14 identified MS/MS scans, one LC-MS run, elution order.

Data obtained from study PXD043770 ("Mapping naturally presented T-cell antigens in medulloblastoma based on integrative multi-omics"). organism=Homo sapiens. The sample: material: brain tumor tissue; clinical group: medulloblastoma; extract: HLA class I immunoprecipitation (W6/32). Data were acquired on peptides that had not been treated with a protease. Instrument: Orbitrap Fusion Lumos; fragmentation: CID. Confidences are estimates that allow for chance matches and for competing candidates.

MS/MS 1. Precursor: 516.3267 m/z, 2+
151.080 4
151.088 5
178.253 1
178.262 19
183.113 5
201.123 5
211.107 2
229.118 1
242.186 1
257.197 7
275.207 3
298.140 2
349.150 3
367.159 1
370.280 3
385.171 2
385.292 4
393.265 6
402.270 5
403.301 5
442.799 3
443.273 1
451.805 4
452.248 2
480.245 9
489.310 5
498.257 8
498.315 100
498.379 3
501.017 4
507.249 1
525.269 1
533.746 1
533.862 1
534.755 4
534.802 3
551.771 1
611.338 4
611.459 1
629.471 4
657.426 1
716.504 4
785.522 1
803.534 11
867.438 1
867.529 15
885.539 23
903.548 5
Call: EVSSIIKKK
ID confidence: confident, 99%
Mods: none | Formula: C46H86N12O14 | Error: +0.2 ppm | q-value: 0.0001 | Protein's organism: Homo sapiens
Peak labels:
151.080 4 none
151.088 5 none
178.253 1 none
178.262 19 none
183.113 5 none
201.123 5 a2
211.107 2 b2-H2O
229.118 1 b2
242.186 1 none
257.197 7 y2-H2O
275.207 3 y2
298.140 2 b3-H2O
349.150 3 none
367.159 1 none
370.280 3 int IKK
385.171 2 b4-H2O
385.292 4 y3-H2O
393.265 6 y7-H2O^2+
402.270 5 y7^2+
403.301 5 y3
442.799 3 y8-H2O^2+
443.273 1 b8^2+
451.805 4 y8^2+
452.248 2 none
480.245 9 none
489.310 5 none
498.257 8 b5-H2O
498.315 100 none
498.379 3 y4-H2O
501.017 4 none
507.249 1 none
525.269 1 none
533.746 1 none
533.862 1 none
534.755 4 none
534.802 3 none
551.771 1 none
611.338 4 b6-H2O
611.459 1 none
629.471 4 y5
657.426 1 none
716.504 4 y6
785.522 1 y7-H2O
803.534 11 y7
867.438 1 none
867.529 15 b8-H2O
885.539 23 b8
903.548 5 none

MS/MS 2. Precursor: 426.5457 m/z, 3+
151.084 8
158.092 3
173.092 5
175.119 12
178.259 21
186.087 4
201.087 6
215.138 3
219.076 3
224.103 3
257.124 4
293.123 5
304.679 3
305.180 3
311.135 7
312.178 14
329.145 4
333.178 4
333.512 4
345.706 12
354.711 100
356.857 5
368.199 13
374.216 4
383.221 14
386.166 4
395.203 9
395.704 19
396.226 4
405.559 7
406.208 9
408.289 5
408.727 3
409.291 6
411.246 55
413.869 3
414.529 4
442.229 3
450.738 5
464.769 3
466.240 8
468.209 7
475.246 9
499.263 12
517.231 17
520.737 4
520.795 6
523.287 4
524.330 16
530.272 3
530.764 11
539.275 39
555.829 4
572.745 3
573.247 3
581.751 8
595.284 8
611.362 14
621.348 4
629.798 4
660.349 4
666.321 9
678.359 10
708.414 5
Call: AEQVDNKGRNF
ID confidence: probable, 90%
Mods: none | Formula: C53H84N18O19 | Error: -0.6 ppm | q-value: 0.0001 | Protein's organism: Homo sapiens
Peak labels:
151.084 8 none
158.092 3 none
173.092 5 a2
175.119 12 none
178.259 21 none
186.087 4 none
201.087 6 b2
215.138 3 none
219.076 3 none
224.103 3 none
257.124 4 none
293.123 5 none
304.679 3 none
305.180 3 none
311.135 7 b3-H2O
312.178 14 none
329.145 4 b3
333.178 4 none
333.512 4 none
345.706 12 none
354.711 100 none
356.857 5 none
368.199 13 y6^2+
374.216 4 none
383.221 14 none
386.166 4 none
395.203 9 none
395.704 19 none
396.226 4 none
405.559 7 none
406.208 9 none
408.289 5 none
408.727 3 none
409.291 6 none
411.246 55 none
413.869 3 none
414.529 4 none
442.229 3 none
450.738 5 none
464.769 3 none
466.240 8 y8-H2O^2+
468.209 7 none
475.246 9 y8^2+
499.263 12 none
517.231 17 none
520.737 4 none
520.795 6 none
523.287 4 none
524.330 16 none
530.272 3 y9-H2O^2+
530.764 11 y9-NH3^2+
539.275 39 y9^2+
555.829 4 none
572.745 3 none
573.247 3 none
581.751 8 none
595.284 8 y10-NH3^2+
611.362 14 none
621.348 4 y5
629.798 4 none
660.349 4 none
666.321 9 none
678.359 10 none
708.414 5 none
Apparently also in the isolation window: SGPSIVHR, charge 2, m/z 426.74; its peaks: y1 at 175.119, y2 at 312.178, y3 at 411.246, b5 at 442.229, y4 at 524.330, y5 at 611.362, b7 at 678.359, y6 at 708.414

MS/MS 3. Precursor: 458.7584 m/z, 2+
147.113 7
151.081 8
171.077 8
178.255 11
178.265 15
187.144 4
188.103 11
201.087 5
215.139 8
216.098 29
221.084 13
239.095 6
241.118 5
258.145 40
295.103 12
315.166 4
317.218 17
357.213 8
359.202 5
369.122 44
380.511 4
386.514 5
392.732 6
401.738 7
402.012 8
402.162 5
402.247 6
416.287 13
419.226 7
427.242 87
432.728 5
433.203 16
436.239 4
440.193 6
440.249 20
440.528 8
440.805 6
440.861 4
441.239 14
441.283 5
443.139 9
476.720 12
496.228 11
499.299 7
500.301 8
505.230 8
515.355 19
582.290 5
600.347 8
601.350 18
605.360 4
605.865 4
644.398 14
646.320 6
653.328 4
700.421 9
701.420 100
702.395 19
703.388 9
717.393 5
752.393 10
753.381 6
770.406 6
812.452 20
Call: NTGEVVAVK
ID confidence: confident, 99%
Mods: none | Formula: C39H69N11O14 | Error: -0.3 ppm | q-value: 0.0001 | Protein's organism: Homo sapiens
Peak labels:
147.113 7 y1
151.081 8 none
171.077 8 none
178.255 11 none
178.265 15 none
187.144 4 none
188.103 11 a2
201.087 5 none
215.139 8 none
216.098 29 b2
221.084 13 none
239.095 6 none
241.118 5 none
258.145 40 none
295.103 12 none
315.166 4 none
317.218 17 y3
357.213 8 none
359.202 5 none
369.122 44 none
380.511 4 none
386.514 5 none
392.732 6 y8-H2O^2+
401.738 7 y8^2+
402.012 8 none
402.162 5 b4
402.247 6 none
416.287 13 y4
419.226 7 none
427.242 87 none
432.728 5 none
433.203 16 none
436.239 4 none
440.193 6 none
440.249 20 none
440.528 8 none
440.805 6 none
440.861 4 none
441.239 14 none
441.283 5 none
443.139 9 none
476.720 12 none
496.228 11 none
499.299 7 none
500.301 8 none
505.230 8 none
515.355 19 y5
582.290 5 b6-H2O
600.347 8 none
601.350 18 none
605.360 4 none
605.865 4 none
644.398 14 y6
646.320 6 none
653.328 4 b7-H2O
700.421 9 none
701.420 100 y7
702.395 19 none
703.388 9 none
717.393 5 none
752.393 10 b8-H2O
753.381 6 b8-NH3
770.406 6 b8
812.452 20 none

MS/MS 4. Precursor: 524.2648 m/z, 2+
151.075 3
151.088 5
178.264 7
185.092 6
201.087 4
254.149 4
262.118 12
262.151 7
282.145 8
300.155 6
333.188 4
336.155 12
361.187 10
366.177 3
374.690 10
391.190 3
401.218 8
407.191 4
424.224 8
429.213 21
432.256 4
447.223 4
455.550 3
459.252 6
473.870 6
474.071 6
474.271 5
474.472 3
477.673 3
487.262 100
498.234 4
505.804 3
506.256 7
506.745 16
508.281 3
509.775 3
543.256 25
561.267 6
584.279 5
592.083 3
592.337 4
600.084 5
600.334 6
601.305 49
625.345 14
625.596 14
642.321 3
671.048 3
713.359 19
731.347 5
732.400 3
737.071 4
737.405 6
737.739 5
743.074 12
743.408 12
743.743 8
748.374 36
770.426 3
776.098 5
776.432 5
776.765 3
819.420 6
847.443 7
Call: EAVFNPQSR
ID confidence: confident, 99%
Mods: none | Formula: C45H70N14O15 | Error: +0.5 ppm | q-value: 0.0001 | Protein's organism: Homo sapiens
Peak labels:
151.075 3 none
151.088 5 none
178.264 7 none
185.092 6 none
201.087 4 b2
254.149 4 none
262.118 12 int FN
262.151 7 y2
282.145 8 b3-H2O
300.155 6 b3
333.188 4 none
336.155 12 none
361.187 10 int VFN
366.177 3 y6-NH3^2+
374.690 10 y6^2+
391.190 3 none
401.218 8 none
407.191 4 none
424.224 8 y7^2+
429.213 21 b4-H2O
432.256 4 none
447.223 4 b4
455.550 3 none
459.252 6 none
473.870 6 none
474.071 6 none
474.271 5 none
474.472 3 none
477.673 3 none
487.262 100 y4
498.234 4 none
505.804 3 none
506.256 7 none
506.745 16 none
508.281 3 none
509.775 3 none
543.256 25 b5-H2O
561.267 6 b5
584.279 5 y5-NH3
592.083 3 none
592.337 4 none
600.084 5 none
600.334 6 none
601.305 49 y5
625.345 14 none
625.596 14 none
642.321 3 none
671.048 3 none
713.359 19 none
731.347 5 y6-NH3
732.400 3 none
737.071 4 none
737.405 6 none
737.739 5 none
743.074 12 none
743.408 12 none
743.743 8 none
748.374 36 y6
770.426 3 none
776.098 5 none
776.432 5 none
776.765 3 none
819.420 6 none
847.443 7 y7

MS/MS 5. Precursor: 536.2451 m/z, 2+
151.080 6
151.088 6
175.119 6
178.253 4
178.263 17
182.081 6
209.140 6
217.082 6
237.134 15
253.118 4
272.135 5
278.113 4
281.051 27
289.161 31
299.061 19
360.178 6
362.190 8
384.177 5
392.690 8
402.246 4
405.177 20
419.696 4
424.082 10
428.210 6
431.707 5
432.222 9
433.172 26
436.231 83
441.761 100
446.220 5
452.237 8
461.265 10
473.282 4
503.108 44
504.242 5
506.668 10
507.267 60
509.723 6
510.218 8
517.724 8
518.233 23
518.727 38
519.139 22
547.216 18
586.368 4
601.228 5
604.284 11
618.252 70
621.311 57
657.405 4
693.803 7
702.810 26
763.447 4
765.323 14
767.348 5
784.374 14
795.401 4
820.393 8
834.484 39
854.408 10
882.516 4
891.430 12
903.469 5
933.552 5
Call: ESAYNAFNR
ID confidence: confident, 99%
Mods: none | Formula: C46H66N14O16 | Error: -2.3 ppm | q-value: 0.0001 | Protein's organism: Homo sapiens
Peak labels:
151.080 6 none
151.088 6 none
175.119 6 y1
178.253 4 none
178.263 17 none
182.081 6 none
209.140 6 none
217.082 6 b2
237.134 15 none
253.118 4 none
272.135 5 y2-NH3
278.113 4 int YN
281.051 27 none
289.161 31 y2
299.061 19 none
360.178 6 none
362.190 8 none
384.177 5 y6-NH3^2+
392.690 8 y6^2+
402.246 4 none
405.177 20 none
419.696 4 y7-NH3^2+
424.082 10 none
428.210 6 y7^2+
431.707 5 none
432.222 9 none
433.172 26 b4-H2O
436.231 83 y3
441.761 100 none
446.220 5 none
452.237 8 none
461.265 10 none
473.282 4 none
503.108 44 none
504.242 5 none
506.668 10 none
507.267 60 y4
509.723 6 none
510.218 8 none
517.724 8 none
518.233 23 none
518.727 38 none
519.139 22 none
547.216 18 b5-H2O
586.368 4 none
601.228 5 none
604.284 11 y5-NH3
618.252 70 b6-H2O
621.311 57 y5
657.405 4 none
693.803 7 none
702.810 26 none
763.447 4 none
765.323 14 b7-H2O
767.348 5 y6-NH3
784.374 14 y6
795.401 4 none
820.393 8 none
834.484 39 none
854.408 10 none
882.516 4 none
891.430 12 none
903.469 5 none
933.552 5 none

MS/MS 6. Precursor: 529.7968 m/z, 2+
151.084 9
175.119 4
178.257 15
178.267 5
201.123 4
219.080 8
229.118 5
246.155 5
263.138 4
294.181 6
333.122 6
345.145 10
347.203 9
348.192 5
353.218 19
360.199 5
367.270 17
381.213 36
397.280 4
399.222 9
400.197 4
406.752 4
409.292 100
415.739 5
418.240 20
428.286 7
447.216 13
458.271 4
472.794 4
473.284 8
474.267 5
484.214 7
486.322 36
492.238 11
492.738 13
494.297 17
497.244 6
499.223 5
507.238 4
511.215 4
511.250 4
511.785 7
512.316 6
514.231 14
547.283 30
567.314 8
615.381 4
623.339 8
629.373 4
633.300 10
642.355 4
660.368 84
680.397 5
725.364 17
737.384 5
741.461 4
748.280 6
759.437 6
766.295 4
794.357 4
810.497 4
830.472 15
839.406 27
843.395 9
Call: EVAVLEATAR
ID confidence: confident, 99%
Mods: none | Formula: C45H79N13O16 | Error: +2.1 ppm | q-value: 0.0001 | Protein's organism: Homo sapiens
Peak labels:
151.084 9 none
175.119 4 y1
178.257 15 none
178.267 5 none
201.123 4 a2
219.080 8 none
229.118 5 b2
246.155 5 y2
263.138 4 none
294.181 6 none
333.122 6 none
345.145 10 none
347.203 9 y3
348.192 5 none
353.218 19 none
360.199 5 none
367.270 17 none
381.213 36 b4-H2O
397.280 4 none
399.222 9 b4
400.197 4 none
406.752 4 none
409.292 100 none
415.739 5 y8^2+
418.240 20 y4
428.286 7 none
447.216 13 none
458.271 4 none
472.794 4 none
473.284 8 none
474.267 5 none
484.214 7 none
486.322 36 none
492.238 11 none
492.738 13 none
494.297 17 b5-H2O
497.244 6 none
499.223 5 none
507.238 4 none
511.215 4 none
511.250 4 none
511.785 7 none
512.316 6 none
514.231 14 none
547.283 30 y5
567.314 8 none
615.381 4 none
623.339 8 b6-H2O
629.373 4 none
633.300 10 none
642.355 4 y6-H2O
660.368 84 y6
680.397 5 none
725.364 17 none
737.384 5 none
741.461 4 none
748.280 6 none
759.437 6 y7
766.295 4 none
794.357 4 none
810.497 4 none
830.472 15 y8
839.406 27 none
843.395 9 none

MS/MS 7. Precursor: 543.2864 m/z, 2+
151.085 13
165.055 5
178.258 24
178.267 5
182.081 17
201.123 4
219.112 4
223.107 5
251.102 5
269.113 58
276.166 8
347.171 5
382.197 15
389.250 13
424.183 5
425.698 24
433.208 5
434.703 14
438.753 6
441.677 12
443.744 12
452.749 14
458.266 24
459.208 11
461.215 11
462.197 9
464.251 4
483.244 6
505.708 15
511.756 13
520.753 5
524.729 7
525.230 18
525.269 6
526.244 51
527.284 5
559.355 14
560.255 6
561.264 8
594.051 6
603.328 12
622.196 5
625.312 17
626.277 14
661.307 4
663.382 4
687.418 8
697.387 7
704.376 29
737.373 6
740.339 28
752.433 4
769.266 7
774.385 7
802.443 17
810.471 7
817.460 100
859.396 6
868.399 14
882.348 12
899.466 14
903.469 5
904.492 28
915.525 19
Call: SVM(+15.99)RLTISY
ID confidence: confident, 99%
Mods: oxidation on M3 | Formula: C47H80N12O15S | Error: -0.4 ppm | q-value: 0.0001 | Protein's organism: Homo sapiens
Peak labels:
151.085 13 none
165.055 5 none
178.258 24 none
178.267 5 none
182.081 17 y1
201.123 4 none
219.112 4 none
223.107 5 none
251.102 5 y2-H2O
269.113 58 y2
276.166 8 none
347.171 5 none
382.197 15 y3
389.250 13 none
424.183 5 none
425.698 24 none
433.208 5 none
434.703 14 none
438.753 6 none
441.677 12 none
443.744 12 b8-H2O^2+
452.749 14 b8^2+
458.266 24 none
459.208 11 none
461.215 11 none
462.197 9 none
464.251 4 none
483.244 6 y4
505.708 15 none
511.756 13 none
520.753 5 none
524.729 7 none
525.230 18 none
525.269 6 none
526.244 51 none
527.284 5 none
559.355 14 none
560.255 6 none
561.264 8 none
594.051 6 none
603.328 12 b5
622.196 5 none
625.312 17 none
626.277 14 none
661.307 4 none
663.382 4 none
687.418 8 none
697.387 7 none
704.376 29 b6
737.373 6 none
740.339 28 none
752.433 4 y6
769.266 7 none
774.385 7 none
802.443 17 none
810.471 7 none
817.460 100 b7
859.396 6 none
868.399 14 none
882.348 12 none
899.466 14 y7
903.469 5 none
904.492 28 b8
915.525 19 none
Apparently also in the isolation window: AVIDQGLITR, charge 2, m/z 543.32; its peaks: y2 at 276.166, y3 at 389.250, b5 at 527.284, y5 at 559.355, y6 at 687.418, b7 at 697.387, y7 at 802.443, b8 at 810.471, y8 at 915.525

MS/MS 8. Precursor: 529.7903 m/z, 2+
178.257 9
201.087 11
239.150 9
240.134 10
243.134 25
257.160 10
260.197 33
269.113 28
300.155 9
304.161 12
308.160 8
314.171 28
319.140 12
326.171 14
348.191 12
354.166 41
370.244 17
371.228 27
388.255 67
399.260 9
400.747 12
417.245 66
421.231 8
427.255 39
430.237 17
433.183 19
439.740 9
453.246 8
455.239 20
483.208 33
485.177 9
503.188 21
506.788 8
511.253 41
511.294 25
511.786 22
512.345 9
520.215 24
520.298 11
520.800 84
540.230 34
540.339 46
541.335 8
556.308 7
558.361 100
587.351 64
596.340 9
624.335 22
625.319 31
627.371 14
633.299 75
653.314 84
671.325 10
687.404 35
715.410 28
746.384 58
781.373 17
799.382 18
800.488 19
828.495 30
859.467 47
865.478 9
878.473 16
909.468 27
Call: EELEGIQKL
ID confidence: confident, 99%
Mods: none | Formula: C46H79N11O17 | Error: +0.5 ppm | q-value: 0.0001 | Protein's organism: Homo sapiens
Peak labels:
178.257 9 none
201.087 11 none
239.150 9 none
240.134 10 none
243.134 25 none
257.160 10 none
260.197 33 y2
269.113 28 none
300.155 9 int LEG
304.161 12 none
308.160 8 none
314.171 28 none
319.140 12 none
326.171 14 none
348.191 12 none
354.166 41 b3-H2O
370.244 17 y3-H2O
371.228 27 y3-NH3
388.255 67 y3
399.260 9 none
400.747 12 y7^2+
417.245 66 none
421.231 8 none
427.255 39 none
430.237 17 none
433.183 19 none
439.740 9 none
453.246 8 none
455.239 20 b8-H2O^2+
483.208 33 b4-H2O
485.177 9 none
503.188 21 none
506.788 8 none
511.253 41 none
511.294 25 none
511.786 22 none
512.345 9 none
520.215 24 none
520.298 11 none
520.800 84 none
540.230 34 b5-H2O
540.339 46 none
541.335 8 y5-NH3
556.308 7 none
558.361 100 y5
587.351 64 none
596.340 9 none
624.335 22 none
625.319 31 none
627.371 14 none
633.299 75 none
653.314 84 b6-H2O
671.325 10 b6
687.404 35 y6
715.410 28 none
746.384 58 none
781.373 17 b7-H2O
799.382 18 b7
800.488 19 y7
828.495 30 none
859.467 47 none
865.478 9 none
878.473 16 none
909.468 27 b8-H2O
Apparently also in the isolation window: AEILLSNHY, charge 2, m/z 530.28; its peaks: b2 at 201.087, b3 at 314.171, y2 at 319.140, b4 at 427.255, y3 at 433.183, y4 at 520.215, b5 at 540.339, b6 at 627.371, y5 at 633.299, y6 at 746.384, y7 at 859.467, b8 at 878.473

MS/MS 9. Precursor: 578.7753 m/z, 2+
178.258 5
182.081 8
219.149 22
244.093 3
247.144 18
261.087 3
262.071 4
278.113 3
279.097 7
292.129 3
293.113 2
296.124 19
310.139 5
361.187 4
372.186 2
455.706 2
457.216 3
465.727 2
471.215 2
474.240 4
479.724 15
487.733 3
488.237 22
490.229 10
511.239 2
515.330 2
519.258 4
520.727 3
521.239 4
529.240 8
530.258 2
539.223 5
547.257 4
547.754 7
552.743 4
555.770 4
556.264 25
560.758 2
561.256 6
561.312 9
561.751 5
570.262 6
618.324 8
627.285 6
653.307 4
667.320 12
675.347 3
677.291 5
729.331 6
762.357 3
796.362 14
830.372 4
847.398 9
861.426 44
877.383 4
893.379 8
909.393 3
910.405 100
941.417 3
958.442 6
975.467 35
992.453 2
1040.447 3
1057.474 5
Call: VFNEKGWNY
ID confidence: confident, 99%
Mods: none | Formula: C55H73N13O15 | Error: +1.0 ppm | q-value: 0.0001 | Protein's organism: Homo sapiens
Peak labels:
178.258 5 none
182.081 8 y1
219.149 22 a2
244.093 3 int NE
247.144 18 b2
261.087 3 none
262.071 4 none
278.113 3 y2-H2O
279.097 7 y2-NH3
292.129 3 none
293.113 2 none
296.124 19 y2
310.139 5 none
361.187 4 b3
372.186 2 int NEK
455.706 2 y7^2+
457.216 3 none
465.727 2 none
471.215 2 none
474.240 4 none
479.724 15 b8-NH3^2+
487.733 3 none
488.237 22 b8^2+
490.229 10 b4
511.239 2 none
515.330 2 none
519.258 4 int FNEK
520.727 3 y8-NH3^2+
521.239 4 none
529.240 8 y8^2+
530.258 2 none
539.223 5 y4
547.257 4 none
547.754 7 none
552.743 4 none
555.770 4 none
556.264 25 none
560.758 2 none
561.256 6 none
561.312 9 none
561.751 5 none
570.262 6 precursor-NH3^2+
618.324 8 b5
627.285 6 none
653.307 4 none
667.320 12 y5
675.347 3 b6
677.291 5 none
729.331 6 none
762.357 3 none
796.362 14 y6
830.372 4 none
847.398 9 none
861.426 44 b7
877.383 4 none
893.379 8 y7-NH3
909.393 3 none
910.405 100 y7
941.417 3 none
958.442 6 b8-NH3
975.467 35 b8
992.453 2 none
1040.447 3 y8-NH3
1057.474 5 y8

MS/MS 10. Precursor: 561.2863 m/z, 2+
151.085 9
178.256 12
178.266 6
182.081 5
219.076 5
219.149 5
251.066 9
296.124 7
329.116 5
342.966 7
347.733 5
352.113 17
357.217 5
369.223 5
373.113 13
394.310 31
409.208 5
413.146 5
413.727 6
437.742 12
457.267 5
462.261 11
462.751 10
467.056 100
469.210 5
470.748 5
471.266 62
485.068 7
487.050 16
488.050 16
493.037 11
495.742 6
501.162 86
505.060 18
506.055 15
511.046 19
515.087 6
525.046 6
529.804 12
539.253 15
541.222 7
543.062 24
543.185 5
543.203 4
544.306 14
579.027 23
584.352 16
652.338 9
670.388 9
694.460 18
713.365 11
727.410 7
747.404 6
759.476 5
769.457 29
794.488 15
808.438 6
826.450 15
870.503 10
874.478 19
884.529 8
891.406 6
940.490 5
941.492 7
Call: QVM(+15.99)PQLLNY
ID confidence: probable, 90%
Mods: oxidation on M3 | Formula: C50H80N12O15S | Error: -0.6 ppm | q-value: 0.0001 | Protein's organism: Homo sapiens
Peak labels:
151.085 9 none
178.256 12 none
178.266 6 none
182.081 5 y1
219.076 5 none
219.149 5 none
251.066 9 none
296.124 7 y2
329.116 5 none
342.966 7 none
347.733 5 none
352.113 17 none
357.217 5 none
369.223 5 none
373.113 13 none
394.310 31 none
409.208 5 y3
413.146 5 none
413.727 6 none
437.742 12 none
457.267 5 none
462.261 11 none
462.751 10 none
467.056 100 none
469.210 5 none
470.748 5 none
471.266 62 none
485.068 7 none
487.050 16 none
488.050 16 none
493.037 11 none
495.742 6 none
501.162 86 none
505.060 18 none
506.055 15 none
511.046 19 none
515.087 6 none
525.046 6 none
529.804 12 none
539.253 15 none
541.222 7 none
543.062 24 none
543.185 5 none
543.203 4 none
544.306 14 none
579.027 23 none
584.352 16 none
652.338 9 none
670.388 9 none
694.460 18 none
713.365 11 b6
727.410 7 none
747.404 6 y6
759.476 5 none
769.457 29 none
794.488 15 none
808.438 6 b7-H2O
826.450 15 b7
870.503 10 none
874.478 19 none
884.529 8 none
891.406 6 none
940.490 5 b8
941.492 7 none

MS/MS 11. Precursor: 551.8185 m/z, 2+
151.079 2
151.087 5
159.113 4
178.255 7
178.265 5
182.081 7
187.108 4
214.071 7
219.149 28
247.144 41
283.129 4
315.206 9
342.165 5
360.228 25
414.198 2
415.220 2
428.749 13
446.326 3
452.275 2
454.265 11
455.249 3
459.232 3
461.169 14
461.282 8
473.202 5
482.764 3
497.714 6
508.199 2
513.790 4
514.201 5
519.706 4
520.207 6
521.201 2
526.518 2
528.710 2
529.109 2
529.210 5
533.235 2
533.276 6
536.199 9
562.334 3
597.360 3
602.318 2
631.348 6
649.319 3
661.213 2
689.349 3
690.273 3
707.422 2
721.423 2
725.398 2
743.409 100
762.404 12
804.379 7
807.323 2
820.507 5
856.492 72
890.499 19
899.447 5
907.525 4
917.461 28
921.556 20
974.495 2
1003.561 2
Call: VFLPIHITY
ID confidence: confident, 99%
Mods: none | Formula: C56H83N11O12 | Error: +0.2 ppm | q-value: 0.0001 | Protein's organism: Homo sapiens
Peak labels:
151.079 2 none
151.087 5 none
159.113 4 none
178.255 7 none
178.265 5 none
182.081 7 y1
187.108 4 none
214.071 7 none
219.149 28 a2
247.144 41 b2
283.129 4 y2
315.206 9 none
342.165 5 none
360.228 25 b3
414.198 2 none
415.220 2 none
428.749 13 y7^2+
446.326 3 none
452.275 2 b8-H2O^2+
454.265 11 none
455.249 3 none
459.232 3 none
461.169 14 none
461.282 8 b8^2+
473.202 5 none
482.764 3 none
497.714 6 none
508.199 2 none
513.790 4 none
514.201 5 none
519.706 4 none
520.207 6 none
521.201 2 none
526.518 2 none
528.710 2 none
529.109 2 none
529.210 5 none
533.235 2 none
533.276 6 y4
536.199 9 none
562.334 3 int PIHIT
597.360 3 none
602.318 2 none
631.348 6 none
649.319 3 none
661.213 2 none
689.349 3 none
690.273 3 none
707.422 2 b6
721.423 2 none
725.398 2 y6-H2O
743.409 100 y6
762.404 12 none
804.379 7 none
807.323 2 none
820.507 5 b7
856.492 72 y7
890.499 19 none
899.447 5 none
907.525 4 none
917.461 28 none
921.556 20 b8
974.495 2 none
1003.561 2 y8

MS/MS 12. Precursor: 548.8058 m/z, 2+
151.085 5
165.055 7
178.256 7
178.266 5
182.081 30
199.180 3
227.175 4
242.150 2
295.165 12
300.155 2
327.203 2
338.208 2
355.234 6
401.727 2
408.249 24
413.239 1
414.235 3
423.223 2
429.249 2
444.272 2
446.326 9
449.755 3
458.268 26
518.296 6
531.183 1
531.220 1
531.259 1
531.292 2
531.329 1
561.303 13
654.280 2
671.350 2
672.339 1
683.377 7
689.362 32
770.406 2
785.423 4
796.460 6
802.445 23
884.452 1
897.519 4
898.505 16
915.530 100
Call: LVNSFQLLY
ID confidence: confident, 99%
Mods: none | Formula: C53H81N11O14 | Error: +0.5 ppm | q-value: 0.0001 | Protein's organism: Homo sapiens
Peak labels:
151.085 5 none
165.055 7 none
178.256 7 none
178.266 5 none
182.081 30 y1
199.180 3 int LL-CO
227.175 4 int LL
242.150 2 int QL
295.165 12 y2
300.155 2 none
327.203 2 b3
338.208 2 none
355.234 6 int QLL
401.727 2 none
408.249 24 y3
413.239 1 none
414.235 3 b4
423.223 2 none
429.249 2 none
444.272 2 none
446.326 9 none
449.755 3 none
458.268 26 none
518.296 6 y4-H2O
531.183 1 none
531.220 1 none
531.259 1 none
531.292 2 none
531.329 1 none
561.303 13 b5
654.280 2 none
671.350 2 b6-H2O
672.339 1 b6-NH3
683.377 7 y5
689.362 32 b6
770.406 2 y6
785.423 4 b7-NH3
796.460 6 none
802.445 23 b7
884.452 1 y7
897.519 4 b8-H2O
898.505 16 b8-NH3
915.530 100 b8

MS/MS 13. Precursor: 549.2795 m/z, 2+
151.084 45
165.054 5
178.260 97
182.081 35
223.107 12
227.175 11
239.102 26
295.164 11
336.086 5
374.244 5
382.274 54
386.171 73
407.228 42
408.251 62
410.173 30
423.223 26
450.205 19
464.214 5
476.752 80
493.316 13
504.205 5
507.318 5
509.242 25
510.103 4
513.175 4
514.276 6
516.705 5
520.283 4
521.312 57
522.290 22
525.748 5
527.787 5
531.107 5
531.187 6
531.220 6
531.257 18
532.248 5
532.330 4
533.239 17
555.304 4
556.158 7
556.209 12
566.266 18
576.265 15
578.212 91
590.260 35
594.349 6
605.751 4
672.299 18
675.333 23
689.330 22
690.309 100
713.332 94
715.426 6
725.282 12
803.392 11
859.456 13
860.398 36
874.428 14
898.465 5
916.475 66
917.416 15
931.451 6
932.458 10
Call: SEWTSVLLY
ID confidence: confident, 99%
Mods: none | Formula: C52H76N10O16 | Error: +0.3 ppm | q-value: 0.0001 | Protein's organism: Homo sapiens
Peak labels:
151.084 45 none
165.054 5 none
178.260 97 none
182.081 35 y1
223.107 12 none
227.175 11 none
239.102 26 none
295.164 11 y2
336.086 5 none
374.244 5 none
382.274 54 none
386.171 73 none
407.228 42 none
408.251 62 y3
410.173 30 none
423.223 26 none
450.205 19 none
464.214 5 none
476.752 80 none
493.316 13 none
504.205 5 b4
507.318 5 y4
509.242 25 none
510.103 4 none
513.175 4 none
514.276 6 none
516.705 5 none
520.283 4 none
521.312 57 none
522.290 22 none
525.748 5 none
527.787 5 none
531.107 5 none
531.187 6 none
531.220 6 none
531.257 18 none
532.248 5 none
532.330 4 none
533.239 17 none
555.304 4 none
556.158 7 none
556.209 12 none
566.266 18 none
576.265 15 none
578.212 91 none
590.260 35 none
594.349 6 y5
605.751 4 none
672.299 18 b6-H2O
675.333 23 none
689.330 22 none
690.309 100 b6
713.332 94 none
715.426 6 none
725.282 12 none
803.392 11 b7
859.456 13 none
860.398 36 none
874.428 14 none
898.465 5 b8-H2O
916.475 66 b8
917.416 15 none
931.451 6 none
932.458 10 none
Apparently also in the isolation window: YVM(+15.99)VGFFGY, charge 2, m/z 549.75; its peaks: y2 at 239.102, y3 at 386.171, b3 at 410.173, b4 at 509.242, y4 at 533.239, b5 at 566.266, y5 at 590.260, y6 at 689.330, b6 at 713.332, b7 at 860.398, b8 at 917.416

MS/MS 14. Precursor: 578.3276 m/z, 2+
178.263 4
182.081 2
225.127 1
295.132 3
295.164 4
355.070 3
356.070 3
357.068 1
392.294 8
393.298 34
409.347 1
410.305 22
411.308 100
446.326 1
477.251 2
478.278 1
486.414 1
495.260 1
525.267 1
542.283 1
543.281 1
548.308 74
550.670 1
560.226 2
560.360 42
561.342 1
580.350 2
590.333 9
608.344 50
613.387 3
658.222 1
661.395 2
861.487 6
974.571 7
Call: VFTFIPGVLY
ID confidence: probable, 90%
Mods: none | Formula: C60H86N10O13 | Error: +2.6 ppm | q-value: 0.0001 | Protein's organism: Homo sapiens
Peak labels:
178.263 4 none
182.081 2 y1
225.127 1 none
295.132 3 none
295.164 4 y2
355.070 3 none
356.070 3 none
357.068 1 none
392.294 8 none
393.298 34 none
409.347 1 none
410.305 22 none
411.308 100 none
446.326 1 none
477.251 2 b4-H2O
478.278 1 none
486.414 1 none
495.260 1 b4
525.267 1 none
542.283 1 none
543.281 1 none
548.308 74 y5
550.670 1 none
560.226 2 none
560.360 42 none
561.342 1 none
580.350 2 a5
590.333 9 b5-H2O
608.344 50 b5
613.387 3 none
658.222 1 none
661.395 2 y6
861.487 6 b8
974.571 7 b9